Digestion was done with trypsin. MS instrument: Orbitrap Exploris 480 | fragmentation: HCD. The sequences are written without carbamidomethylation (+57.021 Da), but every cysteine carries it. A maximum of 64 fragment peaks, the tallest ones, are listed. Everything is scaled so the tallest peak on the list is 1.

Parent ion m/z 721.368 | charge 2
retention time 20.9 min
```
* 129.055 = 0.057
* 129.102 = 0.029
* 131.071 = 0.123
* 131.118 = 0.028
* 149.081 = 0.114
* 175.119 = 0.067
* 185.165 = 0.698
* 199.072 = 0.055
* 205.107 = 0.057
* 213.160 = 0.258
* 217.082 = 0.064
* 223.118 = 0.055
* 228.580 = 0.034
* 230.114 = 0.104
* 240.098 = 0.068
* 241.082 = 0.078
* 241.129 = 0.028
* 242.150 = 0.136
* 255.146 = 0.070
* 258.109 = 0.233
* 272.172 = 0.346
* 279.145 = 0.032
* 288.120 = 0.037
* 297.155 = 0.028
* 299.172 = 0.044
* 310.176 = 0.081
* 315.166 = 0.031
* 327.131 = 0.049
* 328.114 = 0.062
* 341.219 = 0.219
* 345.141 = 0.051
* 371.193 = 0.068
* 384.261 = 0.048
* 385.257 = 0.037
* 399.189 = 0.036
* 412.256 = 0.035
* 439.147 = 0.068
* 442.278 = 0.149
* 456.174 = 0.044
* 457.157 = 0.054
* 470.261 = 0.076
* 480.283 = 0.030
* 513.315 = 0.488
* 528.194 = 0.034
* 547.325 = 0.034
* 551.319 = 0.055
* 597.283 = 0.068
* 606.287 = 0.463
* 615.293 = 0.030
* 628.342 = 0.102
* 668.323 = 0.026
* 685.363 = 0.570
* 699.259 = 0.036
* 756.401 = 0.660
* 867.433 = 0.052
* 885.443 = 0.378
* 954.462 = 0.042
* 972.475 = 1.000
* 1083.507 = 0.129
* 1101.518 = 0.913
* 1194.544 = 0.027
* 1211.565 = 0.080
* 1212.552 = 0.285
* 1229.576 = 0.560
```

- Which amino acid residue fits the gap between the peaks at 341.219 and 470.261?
  The spacing of 129.042 matches glutamate (E), whose residue mass is 129.043.

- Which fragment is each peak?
  y1 at 175.119; y2 at 272.172; y3 at 385.257; y4 at 442.278; y5 at 513.315; y6 at 628.342; y7 at 685.363; y8 at 756.401; y9 at 885.443; y10 at 972.475; y11 at 1101.518; y12 at 1229.576; y12++ at 615.293; b2 at 213.160; b3 at 341.219; b4 at 470.261; y2-NH3 at 255.146; y9-H2O at 867.433; y10-H2O at 954.462; y11-H2O at 1083.507; y12-H2O at 1211.565; y12-NH3 at 1212.552; y12-H2O++ at 606.287; b6-H2O at 668.323; a2 at 185.165; int. ES-H2O at 199.072; int. ES at 217.082; int. QE-CO at 230.114; int. QE-H2O at 240.098; int. IQ at 242.150; int. QE at 258.109; int. SEA at 288.120; int. QES-H2O at 327.131; int. QES at 345.141; int. IQE at 371.193

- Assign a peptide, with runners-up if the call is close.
  VIQESEAGDAGLPR
Reliability: high, 99%

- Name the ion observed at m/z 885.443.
  The ion observed at m/z 885.443 is y9. It represents the last 9 residues (EAGDAGLPR), charge 1+.